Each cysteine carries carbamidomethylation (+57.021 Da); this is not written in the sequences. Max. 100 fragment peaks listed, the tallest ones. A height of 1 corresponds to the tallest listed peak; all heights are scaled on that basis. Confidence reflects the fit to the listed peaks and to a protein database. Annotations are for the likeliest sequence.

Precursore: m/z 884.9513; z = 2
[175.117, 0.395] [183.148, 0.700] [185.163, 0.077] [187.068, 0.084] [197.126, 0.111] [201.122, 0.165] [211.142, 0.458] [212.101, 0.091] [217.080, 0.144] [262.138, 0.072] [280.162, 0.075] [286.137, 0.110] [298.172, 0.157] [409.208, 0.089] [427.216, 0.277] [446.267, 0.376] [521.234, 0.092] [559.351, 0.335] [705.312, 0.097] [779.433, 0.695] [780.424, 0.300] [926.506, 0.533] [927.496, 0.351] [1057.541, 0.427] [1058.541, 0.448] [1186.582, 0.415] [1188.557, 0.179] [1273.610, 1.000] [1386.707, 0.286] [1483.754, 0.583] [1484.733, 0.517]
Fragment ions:
ion	m/z
y1	175.117
y4	446.267
y5	559.351
y7	779.433
y8	926.506
y9	1057.541
y10	1186.582
y11	1273.610
y12	1386.707
y13	1483.754
b2	187.068
b3	286.137
internal-PL-CO	183.148
internal-VP	197.126
internal-LS	201.122
internal-PL	211.142
internal-SE	217.080
internal-PLS-H2O	280.162
internal-PLS	298.172
internal-PLSE	427.216
y9 M+1	1058.541
Ranked matches:
#1 ADVPLSEMFGYIGTLR (99%)
PTMs: none
Elemental formula: C80H125N19O24S
Calculated monoisotopic mass: 1767.8866 Da
Bonds covered: 11 of 15
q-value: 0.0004
Measured neutral mass: 1767.888 Da
Order taken from the database: A1-D2, G10-Y11, G13-L15

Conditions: Protease: trypsin. Instrument | Q Exactive.